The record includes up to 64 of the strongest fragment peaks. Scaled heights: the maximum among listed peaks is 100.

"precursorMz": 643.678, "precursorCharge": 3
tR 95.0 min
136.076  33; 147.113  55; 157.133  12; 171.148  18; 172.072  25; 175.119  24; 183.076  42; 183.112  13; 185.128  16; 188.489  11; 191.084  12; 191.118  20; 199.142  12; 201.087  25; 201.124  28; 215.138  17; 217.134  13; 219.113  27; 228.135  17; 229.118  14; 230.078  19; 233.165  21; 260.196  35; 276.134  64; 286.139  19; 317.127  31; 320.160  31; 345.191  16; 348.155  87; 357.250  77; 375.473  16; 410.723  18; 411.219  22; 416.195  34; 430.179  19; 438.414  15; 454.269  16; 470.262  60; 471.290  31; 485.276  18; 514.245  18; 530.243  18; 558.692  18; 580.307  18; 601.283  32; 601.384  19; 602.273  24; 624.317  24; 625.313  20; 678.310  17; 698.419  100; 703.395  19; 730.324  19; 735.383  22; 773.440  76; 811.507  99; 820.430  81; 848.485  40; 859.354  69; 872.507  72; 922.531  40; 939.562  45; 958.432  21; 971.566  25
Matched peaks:
ion	m/z
y1 +K	147.113
y2 +I	260.196
y5 +LVE	601.384
y7 +GD	773.440
y8 +V	872.507
y9 +V	971.566
b2 +[Carbamidomethyl]-MQ	317.127
b3 +V	416.195
b4 +N	530.243
b5 +A	601.283
b6 +E	730.324
b7 +E	859.354
b8 +V	958.432
y4-NH3	471.290
y6-H2O	698.419
int(GDL)	286.139
ID: [Carbamidomethyl]-MQVNAEEVVVGDLVEIK
Chance of being right: 0.75
Alternative assignments: another sequence or form (confidence 0.25)

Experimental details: The sample was prepared from Mus musculus. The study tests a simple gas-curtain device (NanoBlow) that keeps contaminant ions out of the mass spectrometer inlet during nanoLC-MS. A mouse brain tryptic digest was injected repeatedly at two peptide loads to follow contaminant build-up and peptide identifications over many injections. Experimental condition: material: brain tryptic digest; dose: 100 ng peptide injected. Cleavage enzyme: trypsin. Setup: Q Exactive, HCD.